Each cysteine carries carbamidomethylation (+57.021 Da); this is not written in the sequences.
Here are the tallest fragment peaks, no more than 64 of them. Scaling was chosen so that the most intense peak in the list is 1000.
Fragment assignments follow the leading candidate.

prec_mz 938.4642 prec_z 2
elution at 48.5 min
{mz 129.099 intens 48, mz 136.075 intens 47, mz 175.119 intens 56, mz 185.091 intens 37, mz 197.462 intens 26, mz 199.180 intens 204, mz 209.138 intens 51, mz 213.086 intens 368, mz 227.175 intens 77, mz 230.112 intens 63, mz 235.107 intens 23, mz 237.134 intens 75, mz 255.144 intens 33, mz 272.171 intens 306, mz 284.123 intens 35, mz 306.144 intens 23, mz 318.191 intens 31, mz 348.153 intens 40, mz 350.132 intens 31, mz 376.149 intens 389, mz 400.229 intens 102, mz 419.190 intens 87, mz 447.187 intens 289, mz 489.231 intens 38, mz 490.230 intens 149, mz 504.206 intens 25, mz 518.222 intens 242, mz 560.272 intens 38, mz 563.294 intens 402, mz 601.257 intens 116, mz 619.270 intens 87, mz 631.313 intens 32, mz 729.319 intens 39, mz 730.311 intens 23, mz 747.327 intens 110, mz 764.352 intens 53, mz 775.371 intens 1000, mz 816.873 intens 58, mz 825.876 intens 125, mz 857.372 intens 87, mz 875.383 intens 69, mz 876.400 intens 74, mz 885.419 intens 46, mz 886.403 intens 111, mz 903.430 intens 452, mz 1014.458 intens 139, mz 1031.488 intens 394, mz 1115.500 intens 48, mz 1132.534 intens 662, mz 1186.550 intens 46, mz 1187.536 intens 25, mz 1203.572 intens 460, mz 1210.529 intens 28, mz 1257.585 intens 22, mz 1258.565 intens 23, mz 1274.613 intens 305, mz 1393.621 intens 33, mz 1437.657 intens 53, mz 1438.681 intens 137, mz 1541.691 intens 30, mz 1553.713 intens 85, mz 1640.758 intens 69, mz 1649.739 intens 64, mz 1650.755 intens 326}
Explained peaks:
136.075: imm. Y
175.119: y1
185.091: int PD-CO
199.180: a2
213.086: int PD
227.175: b2
230.112: int TQ
235.107: int YA
255.144: y2-NH3
272.171: y2
306.144: int YAA
350.132: int DYA
376.149: int PDY
400.229: y3
447.187: int PDYA
489.231: int LPDY
504.206: int QPDY
518.222: int PDYAA
563.294: y4
601.257: int PDYQP
619.270: int PDYAAT
775.371: y6
816.873: y14-NH3 2+
885.419: y7-H2O
886.403: y7-NH3
903.430: y7
1014.458: y8-NH3
1031.488: y8
1115.500: y9-NH3
1132.534: y9
1186.550: y10-NH3
1203.572: y10
1257.585: y11-NH3
1274.613: y11
1649.739: y14
Peptide call: LLPDYAATQQPDYQPR (confidence 0.99)
Modifications: none
Chemical formula: C84H126N22O27
Calculated monoisotopic mass: 1874.9163 Da
Bonds covered: 11 of 15
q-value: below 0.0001
From protein: Beige protein homolog 1 (SMACR_01350, A0A8S8ZYA7)
Species: Sordaria macrospora
Observed mass: 1874.914 Da
Order not shown by the fragments: P3-Y5, P11-D12

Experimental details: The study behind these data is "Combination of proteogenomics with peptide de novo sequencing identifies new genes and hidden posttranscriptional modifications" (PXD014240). The sample was obtained from Sordaria macrospora. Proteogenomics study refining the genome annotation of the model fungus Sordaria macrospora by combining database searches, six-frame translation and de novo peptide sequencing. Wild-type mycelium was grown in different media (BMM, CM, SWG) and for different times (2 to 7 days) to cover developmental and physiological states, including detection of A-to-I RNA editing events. Mycelium ground in liquid nitrogen, buffer extraction, ethanol precipitation, trypsin or GluC digestion; fractionated peptides on Ultimate 3000 nanoLC with Q Exactive HF, or unfractionated on Orbitrap Fusion Lumos for label-free quantification and PRM; PEAKS searches. The sample: strain: R19027 (wild type); genotype: wild type; genome: PRJNA391581; material: mycelium; time: 7 days; medium: BMM liquid medium; method: trypsin digestion, pH 8. The peptides result from digestion with trypsin.